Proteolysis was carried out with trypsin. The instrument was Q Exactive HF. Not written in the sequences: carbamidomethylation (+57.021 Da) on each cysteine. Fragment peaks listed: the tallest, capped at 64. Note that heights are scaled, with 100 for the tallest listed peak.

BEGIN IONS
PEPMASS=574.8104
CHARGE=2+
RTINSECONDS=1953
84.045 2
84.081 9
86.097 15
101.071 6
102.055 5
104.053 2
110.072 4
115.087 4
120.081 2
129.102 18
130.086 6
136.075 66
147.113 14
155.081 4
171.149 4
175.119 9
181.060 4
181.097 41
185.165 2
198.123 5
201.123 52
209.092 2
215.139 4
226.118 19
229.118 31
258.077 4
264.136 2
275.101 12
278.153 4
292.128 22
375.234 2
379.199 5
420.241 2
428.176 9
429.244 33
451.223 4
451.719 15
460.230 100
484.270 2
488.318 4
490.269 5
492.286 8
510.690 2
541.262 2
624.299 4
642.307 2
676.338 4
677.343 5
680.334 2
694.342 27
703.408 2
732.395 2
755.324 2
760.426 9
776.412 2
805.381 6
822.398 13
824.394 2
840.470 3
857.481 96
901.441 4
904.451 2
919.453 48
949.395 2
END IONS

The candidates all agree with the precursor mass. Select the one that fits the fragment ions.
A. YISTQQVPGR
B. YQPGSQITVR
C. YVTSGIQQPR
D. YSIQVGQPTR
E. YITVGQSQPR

Which one? B, YQPGSQITVR. Matched ions (b and y): 1 for A, 8 for B, 2 for C, 1 for D and 1 for E.

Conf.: 0.90
Interpreted peaks:
m/z 175.12: y1
m/z 375.23: y3
m/z 488.32: y4
m/z 703.41: y6
m/z 760.43: y7
m/z 857.48: y8
m/z 429.24: y8^2+
m/z 292.13: b2
m/z 420.24: y8-18^2+
m/z 484.27: y9-18^2+
m/z 275.10: b2-17
m/z 264.14: a2
m/z 84.05: immonium Q-17
m/z 86.10: immonium L/I
m/z 101.07: immonium Q
m/z 136.08: immonium Y
Probably mixed in: VEPQSDLTMK (2+), giving y1 147.11, b2 229.12, y2 278.15, y3 379.20, y4 492.29, b5 541.26, y6 694.34, y7 822.40, y8 919.45